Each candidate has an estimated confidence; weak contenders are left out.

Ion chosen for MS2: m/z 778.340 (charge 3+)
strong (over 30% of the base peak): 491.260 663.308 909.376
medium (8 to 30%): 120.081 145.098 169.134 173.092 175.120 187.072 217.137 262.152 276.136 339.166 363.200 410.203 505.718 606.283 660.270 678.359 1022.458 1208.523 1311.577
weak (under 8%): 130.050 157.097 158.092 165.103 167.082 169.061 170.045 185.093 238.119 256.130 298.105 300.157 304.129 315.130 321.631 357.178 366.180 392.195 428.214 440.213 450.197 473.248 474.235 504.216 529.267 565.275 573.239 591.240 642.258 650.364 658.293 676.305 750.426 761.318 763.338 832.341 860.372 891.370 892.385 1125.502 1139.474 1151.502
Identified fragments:
mz,ion
175.120,y1
262.152,y2
363.200,y3
491.260,y4
606.283,y5
663.308,y6
909.376,y8
1022.458,y9
1151.502,y10
1208.523,y11
173.092,b2
357.178,b4
428.214,b5
529.267,b6
676.305,b7
763.338,b8
1125.502,b11
158.092,y1-NH3
473.248,y4-H2O
474.235,y4-NH3
761.318,y7-NH3
891.370,y8-H2O
339.166,b4-H2O
410.203,b5-H2O
658.293,b7-H2O
145.098,a2
157.097,int. PS-CO
167.082,int. PS-H2O
169.061,int. GE-H2O
185.093,int. PS
187.072,int. GE
238.119,int. APS-H2O
256.130,int. APS
276.136,int. FQ
300.157,int. GEL
315.130,int. QGE
450.197,int. SSFQ
504.216,int. PSATM[Oxidation]
120.081,immonium F
Ranking:
  TAPSATM[Oxidation]SSFQGELMDGDQTSR: 0.99
Modified residues: oxidation on M7 | Chemical formula: C93H149N27O39S2 | Backbone bonds with an ion: 16 of 21 | Source protein: E3 ubiquitin-protein ligase RNF34 (RNF34, Q969K3) | Position in protein: 184-205 | Species: Homo sapiens

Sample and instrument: Organism(s): Homo sapiens. Fragmentation method: HCD.